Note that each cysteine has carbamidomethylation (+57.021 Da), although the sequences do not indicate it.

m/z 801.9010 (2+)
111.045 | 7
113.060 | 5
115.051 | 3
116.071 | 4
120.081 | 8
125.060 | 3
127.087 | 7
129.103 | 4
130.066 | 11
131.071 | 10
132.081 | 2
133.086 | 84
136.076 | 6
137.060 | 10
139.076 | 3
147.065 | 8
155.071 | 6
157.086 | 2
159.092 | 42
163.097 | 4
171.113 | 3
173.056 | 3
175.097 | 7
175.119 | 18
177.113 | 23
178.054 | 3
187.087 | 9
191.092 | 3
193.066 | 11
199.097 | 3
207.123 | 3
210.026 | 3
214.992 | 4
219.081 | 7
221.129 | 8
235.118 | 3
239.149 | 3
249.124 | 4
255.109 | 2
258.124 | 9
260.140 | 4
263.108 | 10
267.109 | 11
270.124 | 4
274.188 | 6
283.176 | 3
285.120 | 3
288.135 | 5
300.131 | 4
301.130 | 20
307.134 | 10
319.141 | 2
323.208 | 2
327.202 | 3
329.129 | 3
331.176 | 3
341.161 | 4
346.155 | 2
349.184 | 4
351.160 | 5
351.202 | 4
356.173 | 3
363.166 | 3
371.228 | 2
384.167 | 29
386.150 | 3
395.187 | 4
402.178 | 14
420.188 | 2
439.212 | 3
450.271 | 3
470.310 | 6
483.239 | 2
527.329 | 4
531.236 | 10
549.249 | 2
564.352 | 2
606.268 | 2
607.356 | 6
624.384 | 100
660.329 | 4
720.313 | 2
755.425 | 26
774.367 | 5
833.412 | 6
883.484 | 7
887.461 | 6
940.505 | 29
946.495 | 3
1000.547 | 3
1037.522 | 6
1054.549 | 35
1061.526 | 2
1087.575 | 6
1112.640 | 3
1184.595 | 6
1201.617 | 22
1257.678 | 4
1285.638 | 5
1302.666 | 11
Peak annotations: y1 +R = 175.12; y2 +V = 274.19; y4 +PV = 470.31; y5 +G = 527.33; y6 +P = 624.38; y7 +M = 755.43; y8 +Q = 883.48; y9 +G = 940.51; y10 +N = 1054.55; y11 +F = 1201.62; y12 +T = 1302.67; b1 +[Carbamyl]-A = 115.05; b2 +W = 301.13; b3 +T = 402.18; b4 +F = 549.25; b6 +NG = 720.31; y6-17 = 607.36; y10-17 = 1037.52; y11-17 = 1184.60; y12-17 = 1285.64; b3-18 = 384.17; b4-18 = 531.24; int TF-28 = 221.13; int TF = 249.12; int WT-28 = 260.14; int WT-18 = 270.12; int WT = 288.14; int NGQ = 300.13; int FNG = 319.14; int PGPV = 351.20; int TFN = 363.17; int TFNG = 420.19; int PGPVV = 450.27; imm. F = 120.08; imm. W = 159.09
Rank 1: [Carbamyl]-AWTFNGQMPGPVVR
How sure: 0.90
Lower-ranked matches: none
Molecular formula: C72H107N21O19S; Calculated mass: 1601.7773 Da; Precursor error: +6.3 ppm; Backbone bonds with an ion: 12 of 13; Protein: Copper-containing nitrite reductase (nirK, A0A0S4KZR4); Residues: 56-69

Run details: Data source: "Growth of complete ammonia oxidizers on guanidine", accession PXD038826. Material from Candidatus Nitrospira inopinata was analysed. Proteins were subjected to digestion with trypsin. Setup: Q Exactive HF, HCD.